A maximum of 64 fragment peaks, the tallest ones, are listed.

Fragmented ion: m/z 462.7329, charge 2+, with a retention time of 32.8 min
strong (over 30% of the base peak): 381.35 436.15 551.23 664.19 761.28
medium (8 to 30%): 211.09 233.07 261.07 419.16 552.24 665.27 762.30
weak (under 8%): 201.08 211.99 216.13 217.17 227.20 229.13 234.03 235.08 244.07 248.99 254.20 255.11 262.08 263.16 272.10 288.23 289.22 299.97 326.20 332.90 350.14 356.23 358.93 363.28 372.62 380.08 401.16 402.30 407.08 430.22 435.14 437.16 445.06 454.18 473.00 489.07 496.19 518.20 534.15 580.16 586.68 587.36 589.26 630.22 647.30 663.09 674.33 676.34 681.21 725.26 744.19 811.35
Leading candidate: YPIDFNR
Posterior probability: 0.99
Calculated monoisotopic mass: 923.4501 Da; Precursor mass error: +1.2 ppm; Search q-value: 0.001; Measured neutral mass: 923.451 Da
Marked peaks: 233.07 -> a2, 261.07 -> b2, 272.10 -> y2-NH3, 289.22 -> y2, 356.23 -> b3-H2O, 381.35 -> y6++, 419.16 -> y3-NH3, 436.15 -> y3, 437.16 -> y3 iso1, 534.15 -> y4-NH3, 551.23 -> y4, 552.24 -> y4 iso1, 647.30 -> y5-NH3, 664.19 -> y5, 665.27 -> y5 iso1, 761.28 -> y6, 762.30 -> y6 iso1

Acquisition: Source species: Bacillus subtilis subsp. subtilis NCIB 3610 = ATCC 6051 = DSM 10. Sample details: strain: NCIB 3610; material: pellicle biofilm cells; time: 32 h. Cleavage enzyme: trypsin. The fragments were produced by HCD. Expect fragment mass errors of up to 0.5 m/z.